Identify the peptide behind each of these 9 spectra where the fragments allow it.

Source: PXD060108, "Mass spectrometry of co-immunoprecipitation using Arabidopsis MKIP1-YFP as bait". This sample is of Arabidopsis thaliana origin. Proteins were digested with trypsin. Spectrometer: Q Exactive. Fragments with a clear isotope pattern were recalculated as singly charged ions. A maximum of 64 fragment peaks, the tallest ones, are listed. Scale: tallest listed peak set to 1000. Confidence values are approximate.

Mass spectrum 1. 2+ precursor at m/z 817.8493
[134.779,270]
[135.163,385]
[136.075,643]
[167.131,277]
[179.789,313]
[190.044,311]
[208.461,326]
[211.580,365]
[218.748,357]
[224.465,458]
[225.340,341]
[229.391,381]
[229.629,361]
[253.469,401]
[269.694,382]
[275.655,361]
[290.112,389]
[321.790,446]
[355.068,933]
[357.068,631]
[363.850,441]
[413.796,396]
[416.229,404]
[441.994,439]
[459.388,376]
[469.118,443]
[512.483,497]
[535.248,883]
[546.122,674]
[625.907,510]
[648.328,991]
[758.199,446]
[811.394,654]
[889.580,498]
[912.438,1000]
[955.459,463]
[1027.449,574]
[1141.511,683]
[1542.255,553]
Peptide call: GSYGENDTYLGSSER
Probability correct: 90%
Formula: C67H99N19O29; Observed mass: 1633.684 Da
Assignments:
[134.779,270] ?
[135.163,385] ?
[136.075,643] immonium Y
[167.131,277] ?
[179.789,313] ?
[190.044,311] ?
[208.461,326] ?
[211.580,365] ?
[218.748,357] ?
[224.465,458] ?
[225.340,341] ?
[229.391,381] ?
[229.629,361] ?
[253.469,401] ?
[269.694,382] ?
[275.655,361] ?
[290.112,389] b3-H2O
[321.790,446] ?
[355.068,933] ?
[357.068,631] ?
[363.850,441] ?
[413.796,396] ?
[416.229,404] ?
[441.994,439] ?
[459.388,376] ?
[469.118,443] ?
[512.483,497] ?
[535.248,883] y5
[546.122,674] ?
[625.907,510] ?
[648.328,991] y6
[758.199,446] ?
[811.394,654] y7
[889.580,498] ?
[912.438,1000] y8
[955.459,463] ?
[1027.449,574] ?
[1141.511,683] y10
[1542.255,553] ?

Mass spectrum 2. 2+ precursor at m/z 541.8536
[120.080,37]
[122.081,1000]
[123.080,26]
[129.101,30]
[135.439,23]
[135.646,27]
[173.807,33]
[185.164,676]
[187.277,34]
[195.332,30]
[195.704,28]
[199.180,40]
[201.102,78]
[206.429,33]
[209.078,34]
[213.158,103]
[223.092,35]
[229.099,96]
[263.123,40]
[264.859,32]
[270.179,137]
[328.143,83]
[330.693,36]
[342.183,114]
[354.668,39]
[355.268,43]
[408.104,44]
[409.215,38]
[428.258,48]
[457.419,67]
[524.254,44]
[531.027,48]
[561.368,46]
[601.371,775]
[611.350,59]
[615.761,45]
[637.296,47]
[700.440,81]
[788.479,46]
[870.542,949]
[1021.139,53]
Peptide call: LVGLVPMLIK
Probability correct: 90%
Formula: C52H95N11O11S; Observed mass: 1081.693 Da
Assignments:
[120.080,37] ?
[122.081,1000] ?
[123.080,26] ?
[129.101,30] y1-H2O
[135.439,23] ?
[135.646,27] ?
[173.807,33] ?
[185.164,676] a2
[187.277,34] ?
[195.332,30] ?
[195.704,28] ?
[199.180,40] ?
[201.102,78] ?
[206.429,33] ?
[209.078,34] ?
[213.158,103] b2
[223.092,35] ?
[229.099,96] PM internal
[263.123,40] ?
[264.859,32] ?
[270.179,137] b3
[328.143,83] ?
[330.693,36] ?
[342.183,114] PML internal
[354.668,39] ?
[355.268,43] y3-H2O
[408.104,44] ?
[409.215,38] ?
[428.258,48] ?
[457.419,67] ?
[524.254,44] ?
[531.027,48] ?
[561.368,46] b6-H2O
[601.371,775] y5
[611.350,59] ?
[615.761,45] ?
[637.296,47] ?
[700.440,81] y6
[788.479,46] ?
[870.542,949] y8
[1021.139,53] ?

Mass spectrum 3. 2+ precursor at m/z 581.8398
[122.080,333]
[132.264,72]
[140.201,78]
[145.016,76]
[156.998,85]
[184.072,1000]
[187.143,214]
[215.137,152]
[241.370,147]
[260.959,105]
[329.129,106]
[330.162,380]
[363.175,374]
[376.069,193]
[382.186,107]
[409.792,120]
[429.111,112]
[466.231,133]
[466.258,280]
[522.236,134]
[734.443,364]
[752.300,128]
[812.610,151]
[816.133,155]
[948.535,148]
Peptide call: TLDVPIYITK
Probability correct: 90%
Formula: C55H91N11O16; Observed mass: 1161.665 Da
Assignments:
[122.080,333] ?
[132.264,72] ?
[140.201,78] ?
[145.016,76] ?
[156.998,85] ?
[184.072,1000] ?
[187.143,214] a2
[215.137,152] b2
[241.370,147] ?
[260.959,105] ?
[329.129,106] ?
[330.162,380] b3
[363.175,374] ?
[376.069,193] ?
[382.186,107] ?
[409.792,120] ?
[429.111,112] ?
[466.231,133] ?
[466.258,280] y8-NH3^2
[522.236,134] ?
[734.443,364] y6
[752.300,128] ?
[812.610,151] ?
[816.133,155] ?
[948.535,148] y8

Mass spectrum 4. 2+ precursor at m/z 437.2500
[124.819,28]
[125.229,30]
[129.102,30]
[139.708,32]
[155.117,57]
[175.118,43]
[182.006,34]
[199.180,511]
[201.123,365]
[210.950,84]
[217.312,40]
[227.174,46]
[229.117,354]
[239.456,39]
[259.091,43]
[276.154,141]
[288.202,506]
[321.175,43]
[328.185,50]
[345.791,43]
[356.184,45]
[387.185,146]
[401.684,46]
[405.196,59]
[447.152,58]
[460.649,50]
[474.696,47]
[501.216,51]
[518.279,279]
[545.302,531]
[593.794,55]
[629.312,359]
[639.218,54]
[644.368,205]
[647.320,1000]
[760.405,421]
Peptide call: LLELEEK
Probability correct: 50%
Next best: ILELEEK - 50%
Observed mass: 872.485 Da
Assignments for the first candidate:
[124.819,28] ?
[125.229,30] ?
[129.102,30] y1-H2O
[139.708,32] ?
[155.117,57] ?
[175.118,43] ?
[182.006,34] ?
[199.180,511] a2
[201.123,365] ?
[210.950,84] ?
[217.312,40] ?
[227.174,46] b2
[229.117,354] ?
[239.456,39] ?
[259.091,43] EE internal
[276.154,141] y2
[288.202,506] ?
[321.175,43] ?
[328.185,50] ?
[345.791,43] ?
[356.184,45] ?
[387.185,146] y3-H2O
[401.684,46] ?
[405.196,59] y3
[447.152,58] ?
[460.649,50] ?
[474.696,47] ?
[501.216,51] ELEE internal
[518.279,279] y4
[545.302,531] ?
[593.794,55] ?
[629.312,359] y5-H2O
[639.218,54] ?
[644.368,205] ?
[647.320,1000] y5
[760.405,421] y6

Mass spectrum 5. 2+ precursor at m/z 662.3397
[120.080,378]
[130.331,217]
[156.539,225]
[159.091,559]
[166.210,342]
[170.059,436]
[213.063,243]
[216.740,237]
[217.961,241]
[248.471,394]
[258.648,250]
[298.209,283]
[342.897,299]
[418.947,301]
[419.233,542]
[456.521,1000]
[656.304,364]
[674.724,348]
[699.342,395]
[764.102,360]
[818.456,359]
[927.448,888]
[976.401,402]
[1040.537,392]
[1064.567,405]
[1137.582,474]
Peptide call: WPLDLGSNFFK
Probability correct: 90%
Formula: C65H90N14O16; Observed mass: 1322.665 Da
Assignments:
[120.080,378] immonium F
[130.331,217] ?
[156.539,225] ?
[159.091,559] immonium W
[166.210,342] ?
[170.059,436] ?
[213.063,243] ?
[216.740,237] ?
[217.961,241] ?
[248.471,394] ?
[258.648,250] ?
[298.209,283] ?
[342.897,299] ?
[418.947,301] ?
[419.233,542] ?
[456.521,1000] ?
[656.304,364] ?
[674.724,348] ?
[699.342,395] y6
[764.102,360] ?
[818.456,359] ?
[927.448,888] y8
[976.401,402] ?
[1040.537,392] y9
[1064.567,405] ?
[1137.582,474] y10

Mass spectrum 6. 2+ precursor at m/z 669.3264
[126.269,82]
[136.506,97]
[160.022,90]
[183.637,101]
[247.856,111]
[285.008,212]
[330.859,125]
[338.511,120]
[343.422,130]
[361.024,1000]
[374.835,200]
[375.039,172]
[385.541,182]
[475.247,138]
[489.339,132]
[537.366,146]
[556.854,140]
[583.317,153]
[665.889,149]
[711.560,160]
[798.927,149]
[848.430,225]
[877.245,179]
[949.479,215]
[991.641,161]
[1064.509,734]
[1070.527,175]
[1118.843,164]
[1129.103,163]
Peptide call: SSVDTGDDLSTLK
Probability correct: 90%
Formula: C54H92N14O25; Observed mass: 1336.638 Da
Assignments:
[126.269,82] ?
[136.506,97] ?
[160.022,90] ?
[183.637,101] ?
[247.856,111] ?
[285.008,212] ?
[330.859,125] ?
[338.511,120] ?
[343.422,130] ?
[361.024,1000] ?
[374.835,200] ?
[375.039,172] ?
[385.541,182] ?
[475.247,138] y9^2
[489.339,132] ?
[537.366,146] ?
[556.854,140] ?
[583.317,153] ?
[665.889,149] ?
[711.560,160] ?
[798.927,149] ?
[848.430,225] y8
[877.245,179] ?
[949.479,215] y9
[991.641,161] ?
[1064.509,734] y10
[1070.527,175] ?
[1118.843,164] ?
[1129.103,163] ?

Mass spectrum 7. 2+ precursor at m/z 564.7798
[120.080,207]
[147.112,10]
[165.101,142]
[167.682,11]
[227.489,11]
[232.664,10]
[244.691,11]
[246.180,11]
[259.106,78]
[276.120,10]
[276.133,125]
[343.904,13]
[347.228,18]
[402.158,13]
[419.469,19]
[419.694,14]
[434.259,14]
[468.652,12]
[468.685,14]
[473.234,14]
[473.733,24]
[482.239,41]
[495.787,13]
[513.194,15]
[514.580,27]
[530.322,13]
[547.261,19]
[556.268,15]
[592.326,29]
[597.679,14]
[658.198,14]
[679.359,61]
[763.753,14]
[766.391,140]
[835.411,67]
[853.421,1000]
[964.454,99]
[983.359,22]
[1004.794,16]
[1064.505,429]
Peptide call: FQSSSSASTVK
Probability correct: 99%
Formula: C47H77N13O19; Observed mass: 1127.545 Da
Assignments:
[120.080,207] immonium F
[147.112,10] y1
[165.101,142] ?
[167.682,11] ?
[227.489,11] ?
[232.664,10] ?
[244.691,11] ?
[246.180,11] y2
[259.106,78] b2-NH3
[276.120,10] ?
[276.133,125] b2
[343.904,13] ?
[347.228,18] y3
[402.158,13] ?
[419.469,19] ?
[419.694,14] ?
[434.259,14] y4
[468.652,12] ?
[468.685,14] ?
[473.234,14] ?
[473.733,24] ?
[482.239,41] y10-H2O^2
[495.787,13] ?
[513.194,15] ?
[514.580,27] ?
[530.322,13] ?
[547.261,19] ?
[556.268,15] parent-NH3^2
[592.326,29] y6
[597.679,14] ?
[658.198,14] ?
[679.359,61] y7
[763.753,14] ?
[766.391,140] y8
[835.411,67] y9-H2O
[853.421,1000] y9
[964.454,99] y10-NH3
[983.359,22] ?
[1004.794,16] ?
[1064.505,429] ?

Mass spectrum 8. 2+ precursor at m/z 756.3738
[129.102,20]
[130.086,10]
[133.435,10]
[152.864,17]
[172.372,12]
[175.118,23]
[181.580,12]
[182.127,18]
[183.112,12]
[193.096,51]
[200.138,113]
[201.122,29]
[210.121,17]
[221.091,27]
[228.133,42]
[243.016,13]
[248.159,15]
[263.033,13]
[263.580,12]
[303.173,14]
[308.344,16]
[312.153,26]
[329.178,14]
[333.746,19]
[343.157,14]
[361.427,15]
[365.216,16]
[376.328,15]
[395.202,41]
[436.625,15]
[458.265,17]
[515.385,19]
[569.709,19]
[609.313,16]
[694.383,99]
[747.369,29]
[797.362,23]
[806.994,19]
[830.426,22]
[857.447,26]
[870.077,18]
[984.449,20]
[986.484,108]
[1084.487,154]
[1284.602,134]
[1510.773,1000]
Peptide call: QVTVTWDAYEATK
Probability correct: 90%
Formula: C68H102N16O23; Observed mass: 1510.733 Da
Assignments:
[129.102,20] y1-H2O
[130.086,10] y1-NH3
[133.435,10] ?
[152.864,17] ?
[172.372,12] ?
[175.118,23] ?
[181.580,12] ?
[182.127,18] ?
[183.112,12] ?
[193.096,51] ?
[200.138,113] a2
[201.122,29] ?
[210.121,17] b2-H2O
[221.091,27] ?
[228.133,42] b2
[243.016,13] ?
[248.159,15] y2
[263.033,13] ?
[263.580,12] ?
[303.173,14] ?
[308.344,16] ?
[312.153,26] b3-NH3
[329.178,14] b3
[333.746,19] ?
[343.157,14] ?
[361.427,15] ?
[365.216,16] ?
[376.328,15] ?
[395.202,41] ?
[436.625,15] ?
[458.265,17] ?
[515.385,19] ?
[569.709,19] ?
[609.313,16] ?
[694.383,99] ?
[747.369,29] parent-H2O^2
[797.362,23] y7
[806.994,19] ?
[830.426,22] ?
[857.447,26] ?
[870.077,18] ?
[984.449,20] ?
[986.484,108] ?
[1084.487,154] y9
[1284.602,134] y11
[1510.773,1000] ?

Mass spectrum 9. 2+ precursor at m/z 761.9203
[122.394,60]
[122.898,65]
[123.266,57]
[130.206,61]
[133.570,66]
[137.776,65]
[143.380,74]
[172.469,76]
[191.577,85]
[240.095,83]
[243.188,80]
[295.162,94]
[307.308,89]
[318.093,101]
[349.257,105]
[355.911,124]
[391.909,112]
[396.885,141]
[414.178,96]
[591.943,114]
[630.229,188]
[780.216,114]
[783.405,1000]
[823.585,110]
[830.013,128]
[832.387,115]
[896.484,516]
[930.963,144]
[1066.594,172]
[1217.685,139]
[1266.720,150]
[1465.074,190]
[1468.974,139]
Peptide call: QQTVAVLPQTPGQR
Probability correct: 90%
Formula: C65H111N21O21; Observed mass: 1521.826 Da
Assignments:
[122.394,60] ?
[122.898,65] ?
[123.266,57] ?
[130.206,61] ?
[133.570,66] ?
[137.776,65] ?
[143.380,74] ?
[172.469,76] ?
[191.577,85] ?
[240.095,83] b2-NH3
[243.188,80] ?
[295.162,94] ?
[307.308,89] ?
[318.093,101] ?
[349.257,105] ?
[355.911,124] ?
[391.909,112] ?
[396.885,141] ?
[414.178,96] ?
[591.943,114] ?
[630.229,188] ?
[780.216,114] ?
[783.405,1000] y7
[823.585,110] ?
[830.013,128] ?
[832.387,115] ?
[896.484,516] y8
[930.963,144] ?
[1066.594,172] b10
[1217.685,139] ?
[1266.720,150] y12
[1465.074,190] ?
[1468.974,139] ?